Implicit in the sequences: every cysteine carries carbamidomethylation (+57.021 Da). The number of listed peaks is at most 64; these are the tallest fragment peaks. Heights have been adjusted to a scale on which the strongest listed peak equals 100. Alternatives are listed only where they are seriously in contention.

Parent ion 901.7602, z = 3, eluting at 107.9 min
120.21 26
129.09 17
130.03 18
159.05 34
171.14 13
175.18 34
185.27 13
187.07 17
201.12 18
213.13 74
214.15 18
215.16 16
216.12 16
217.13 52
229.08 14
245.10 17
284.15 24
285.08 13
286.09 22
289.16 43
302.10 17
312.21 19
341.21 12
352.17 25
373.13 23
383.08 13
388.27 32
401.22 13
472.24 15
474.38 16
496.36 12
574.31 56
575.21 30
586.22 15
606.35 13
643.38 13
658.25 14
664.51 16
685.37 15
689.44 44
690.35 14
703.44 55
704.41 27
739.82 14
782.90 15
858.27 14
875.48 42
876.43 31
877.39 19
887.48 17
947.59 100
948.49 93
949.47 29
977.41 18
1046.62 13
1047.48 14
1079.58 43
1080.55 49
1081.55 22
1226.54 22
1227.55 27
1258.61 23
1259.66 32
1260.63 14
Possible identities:
#1 KLVDEFGINTDNMFGFWDWVGGR 90%
Mods: none; Calculated mass: 2702.2588 Da; Precursor mass error: +0.0 ppm; Source protein: Glucose-6-phosphate isomerase (pgi, A0R3N9); Protein positions: 246-268; Residues whose order the peaks leave open: K1-V3, D4-M13, G15-F16
Identified fragments: y(1) (175.18) | y(3) (289.16) | y(4) (388.27) | y(5) (574.31) | y(6) (689.44) | y(7) (875.48) | y(9) (1079.58) | y(10) (1226.54) | b(3) (341.21) | b(3)^2 (171.14) | immonium F (120.21) | immonium W (159.05) | y(6) 13C (690.35)

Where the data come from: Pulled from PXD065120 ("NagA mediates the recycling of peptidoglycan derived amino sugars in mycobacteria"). Species of origin: Mycolicibacterium smegmatis. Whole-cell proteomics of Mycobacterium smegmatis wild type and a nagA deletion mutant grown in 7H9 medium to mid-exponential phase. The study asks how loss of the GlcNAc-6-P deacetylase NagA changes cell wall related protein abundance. Conditions of this sample: material: whole cells; medium: Middlebrook 7H9; time: mid-exponential phase (OD600 0.8); genotype: wild type. Digestion protease: trypsin. Measurements were performed with Orbitrap Fusion as the instrument. Fragment tolerance: 0.5 m/z.